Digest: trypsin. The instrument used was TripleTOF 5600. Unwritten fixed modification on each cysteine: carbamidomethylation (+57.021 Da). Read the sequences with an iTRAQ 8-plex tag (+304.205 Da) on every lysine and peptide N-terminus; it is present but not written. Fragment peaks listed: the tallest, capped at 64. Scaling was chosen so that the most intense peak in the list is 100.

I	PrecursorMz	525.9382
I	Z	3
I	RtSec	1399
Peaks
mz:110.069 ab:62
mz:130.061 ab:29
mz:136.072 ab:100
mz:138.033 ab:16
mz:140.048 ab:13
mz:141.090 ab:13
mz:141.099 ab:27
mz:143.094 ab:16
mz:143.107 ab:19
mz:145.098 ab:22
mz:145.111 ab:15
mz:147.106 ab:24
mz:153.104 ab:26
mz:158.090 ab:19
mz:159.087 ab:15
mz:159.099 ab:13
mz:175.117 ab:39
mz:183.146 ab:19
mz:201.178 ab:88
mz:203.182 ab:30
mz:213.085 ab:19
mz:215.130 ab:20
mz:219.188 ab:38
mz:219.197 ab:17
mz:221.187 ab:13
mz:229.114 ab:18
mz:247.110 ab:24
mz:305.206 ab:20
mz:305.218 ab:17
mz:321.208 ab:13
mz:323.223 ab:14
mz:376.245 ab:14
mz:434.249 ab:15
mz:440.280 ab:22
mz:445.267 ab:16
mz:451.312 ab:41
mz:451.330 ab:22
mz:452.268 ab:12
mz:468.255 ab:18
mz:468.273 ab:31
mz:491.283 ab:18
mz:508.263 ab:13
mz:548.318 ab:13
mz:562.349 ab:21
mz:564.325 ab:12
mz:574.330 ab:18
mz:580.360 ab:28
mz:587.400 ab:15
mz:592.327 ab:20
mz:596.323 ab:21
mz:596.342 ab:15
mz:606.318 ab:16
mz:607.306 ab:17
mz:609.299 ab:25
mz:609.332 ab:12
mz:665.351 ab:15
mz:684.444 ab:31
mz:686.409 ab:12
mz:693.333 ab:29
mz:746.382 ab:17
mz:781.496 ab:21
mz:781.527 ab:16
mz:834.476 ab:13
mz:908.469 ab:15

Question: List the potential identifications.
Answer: YQYAHTWFR [98%]

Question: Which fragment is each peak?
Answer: Y immonium = 136.07, H immonium = 110.07, y1 = 175.12, b1 = 468.27, y4 = 609.30, a1 = 440.28, y1-NH3 = 158.09, y5 = 746.38, b2 = 596.34, y3 = 508.26

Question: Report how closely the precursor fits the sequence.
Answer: By calculation the m/z is 525.9385, which means an error of -0.6 ppm.

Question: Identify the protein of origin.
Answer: Alpha-mannosidase (Ahy_B08g089041, A0A444XWI3), residues 344 to 352; the same sequence is also encoded elsewhere (other genes: 4).

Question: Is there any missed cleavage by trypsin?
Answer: None.